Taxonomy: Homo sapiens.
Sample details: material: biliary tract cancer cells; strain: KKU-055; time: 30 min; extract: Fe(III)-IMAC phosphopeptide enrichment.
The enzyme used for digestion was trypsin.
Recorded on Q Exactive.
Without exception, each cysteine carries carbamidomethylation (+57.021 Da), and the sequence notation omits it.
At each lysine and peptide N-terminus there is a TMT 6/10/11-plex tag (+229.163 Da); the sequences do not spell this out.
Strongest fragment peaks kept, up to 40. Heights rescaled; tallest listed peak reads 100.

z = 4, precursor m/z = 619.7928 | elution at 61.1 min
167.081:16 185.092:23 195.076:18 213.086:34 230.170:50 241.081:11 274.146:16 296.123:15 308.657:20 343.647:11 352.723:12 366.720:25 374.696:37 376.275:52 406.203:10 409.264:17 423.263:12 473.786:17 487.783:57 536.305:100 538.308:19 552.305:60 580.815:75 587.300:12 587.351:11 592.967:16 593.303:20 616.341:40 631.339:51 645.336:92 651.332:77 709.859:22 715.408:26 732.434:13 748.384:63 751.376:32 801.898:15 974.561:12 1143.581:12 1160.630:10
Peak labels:
int. PD-28	185.092
int. PD	213.086
intact tag	230.170
b4^2+	366.720
y4^2+	374.696
y1	376.275
b5^2+	423.263
b6^2+	487.783
y2	536.305
b7^2+	552.305
b8^2+	580.815
b3-17	587.351
b9^2+	645.336
y3	651.332
b10^2+	709.859
b4-17	715.408
b4	732.434
y4	748.384
b11-98^2+	751.376
b6	974.561
b8	1160.630
Matches: {"RAFQLEEGEET(+79.97)EPDCK": "high, 99%"}
Chemical formula: C96[13C]8H165N24[15N]2O39PS
Theoretical neutral mass: 2475.1395 Da
Error: +1.1 ppm
Matched intensity: 72%
Backbone bonds with an ion: 11 of 15
Species: Homo sapiens